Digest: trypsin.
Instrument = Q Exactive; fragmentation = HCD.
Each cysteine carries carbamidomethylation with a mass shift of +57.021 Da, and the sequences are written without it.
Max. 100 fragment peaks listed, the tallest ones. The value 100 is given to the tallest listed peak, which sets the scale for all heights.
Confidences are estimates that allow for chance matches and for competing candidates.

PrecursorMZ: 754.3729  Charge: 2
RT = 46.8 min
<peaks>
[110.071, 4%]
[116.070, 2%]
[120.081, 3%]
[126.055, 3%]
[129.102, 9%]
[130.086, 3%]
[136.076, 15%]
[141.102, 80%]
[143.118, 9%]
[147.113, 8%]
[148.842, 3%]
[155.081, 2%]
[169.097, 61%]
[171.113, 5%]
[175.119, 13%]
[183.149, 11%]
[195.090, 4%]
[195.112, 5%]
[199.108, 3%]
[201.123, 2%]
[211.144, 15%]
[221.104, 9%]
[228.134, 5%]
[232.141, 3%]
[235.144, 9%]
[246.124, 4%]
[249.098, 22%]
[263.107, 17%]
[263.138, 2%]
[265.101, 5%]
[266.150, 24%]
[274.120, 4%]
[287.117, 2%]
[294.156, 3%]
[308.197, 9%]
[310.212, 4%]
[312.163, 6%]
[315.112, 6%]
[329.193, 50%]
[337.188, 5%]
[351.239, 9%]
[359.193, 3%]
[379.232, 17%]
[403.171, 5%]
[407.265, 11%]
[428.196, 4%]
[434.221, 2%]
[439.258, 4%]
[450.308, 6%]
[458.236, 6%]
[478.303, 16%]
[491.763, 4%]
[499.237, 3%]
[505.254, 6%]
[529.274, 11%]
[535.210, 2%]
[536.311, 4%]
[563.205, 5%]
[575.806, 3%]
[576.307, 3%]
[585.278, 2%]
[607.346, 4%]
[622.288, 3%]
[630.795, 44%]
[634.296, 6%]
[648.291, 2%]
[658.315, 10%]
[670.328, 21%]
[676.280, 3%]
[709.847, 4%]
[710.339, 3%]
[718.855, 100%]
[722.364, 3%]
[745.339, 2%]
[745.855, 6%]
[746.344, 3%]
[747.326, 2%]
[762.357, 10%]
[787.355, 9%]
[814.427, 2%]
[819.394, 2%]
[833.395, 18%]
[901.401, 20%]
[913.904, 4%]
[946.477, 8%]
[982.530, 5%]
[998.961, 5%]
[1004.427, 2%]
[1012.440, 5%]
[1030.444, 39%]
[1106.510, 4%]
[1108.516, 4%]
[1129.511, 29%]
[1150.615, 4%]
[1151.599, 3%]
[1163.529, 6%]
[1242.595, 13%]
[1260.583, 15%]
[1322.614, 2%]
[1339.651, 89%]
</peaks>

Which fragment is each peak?
141.102 = a2 | 155.081 = int PG | 169.097 = b2 | 175.119 = y1 | 183.149 = int PL-CO | 195.112 = int PP | 211.144 = int PL | 232.141 = y2 | 266.150 = b3 | 308.197 = int PPL | 310.212 = int PLV | 312.163 = y3-NH3 | 329.193 = y3 | 351.239 = a4 | 379.232 = b4 | 407.265 = int PPLV | 439.258 = int PLVE | 450.308 = a5 | 458.236 = y4 | 478.303 = b5 | 529.274 = y5 | 536.311 = int PPLVE | 607.346 = b6 | 658.315 = y6 | 670.328 = y12++ | 709.847 = y13-H2O++ | 710.339 = y13-NH3++ | 718.855 = y13++ | 745.855 = p-NH3++ | 787.355 = y7 | 901.401 = y8 | 1012.440 = y9-H2O | 1030.444 = y9 | 1129.511 = y10 | 1242.595 = y11 | 1322.614 = y12-NH3 | 1339.651 = y12

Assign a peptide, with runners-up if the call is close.
APPLVENEEAEPGR
P(correct): 99%